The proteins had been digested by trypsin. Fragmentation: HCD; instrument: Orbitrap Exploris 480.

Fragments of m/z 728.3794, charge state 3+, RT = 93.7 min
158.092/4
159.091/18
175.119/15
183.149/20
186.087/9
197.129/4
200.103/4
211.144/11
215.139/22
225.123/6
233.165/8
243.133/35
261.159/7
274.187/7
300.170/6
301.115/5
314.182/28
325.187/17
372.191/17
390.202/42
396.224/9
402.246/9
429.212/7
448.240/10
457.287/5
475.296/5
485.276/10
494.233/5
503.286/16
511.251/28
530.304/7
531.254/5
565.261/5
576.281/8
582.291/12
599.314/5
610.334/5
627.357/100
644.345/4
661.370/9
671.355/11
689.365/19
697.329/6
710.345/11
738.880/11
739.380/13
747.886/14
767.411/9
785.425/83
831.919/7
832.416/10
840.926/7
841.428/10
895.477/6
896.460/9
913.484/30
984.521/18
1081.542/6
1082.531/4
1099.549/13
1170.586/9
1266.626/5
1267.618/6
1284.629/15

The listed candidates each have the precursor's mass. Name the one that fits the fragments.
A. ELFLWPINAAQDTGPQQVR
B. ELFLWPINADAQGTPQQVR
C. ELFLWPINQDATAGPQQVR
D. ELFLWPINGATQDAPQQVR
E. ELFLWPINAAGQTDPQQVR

B, that is, ELFLWPINADAQGTPQQVR. The b and y ions that match come to 16 for A, 18 for B, 14 for C, 14 for D and 15 for E.

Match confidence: 99%
Labelled peaks: y1-17 158.09 | imm. W 159.09 | y1 175.12 | internal PI-28 183.15 | internal NA 186.09 | internal AQ 200.10 | internal PI 211.14 | a2 215.14 | b2-18 225.12 | internal LF-28 233.17 | b2 243.13 | internal LF 261.16 | y2 274.19 | internal LW 300.17 | internal NAD 301.12 | y5^2+ 314.18 | internal PIN 325.19 | b3-18 372.19 | b3 390.20 | internal PINA 396.22 | y3 402.25 | y8-18^2+ 448.24 | b4-18 485.28 | b4 503.29 | internal PINAD 511.25 | y4 530.30 | internal PINADA 582.29 | y5-17 610.33 | y5 627.36 | a5 661.37 | b5-18 671.36 | b5 689.37 | y14-18^2+ 738.88 | y14-17^2+ 739.38 | y14^2+ 747.89 | y7-18 767.41 | y7 785.43 | y15-18^2+ 831.92 | y15-17^2+ 832.42 | y15^2+ 840.93 | y15^2+ isotope 841.43 | y8-18 895.48 | y8-17 896.46 | y8 913.48 | y9 984.52 | y10-18 1081.54 | y10-17 1082.53 | y10 1099.55 | y11 1170.59 | y12-18 1266.63 | y12-18 isotope 1267.62 | y12 1284.63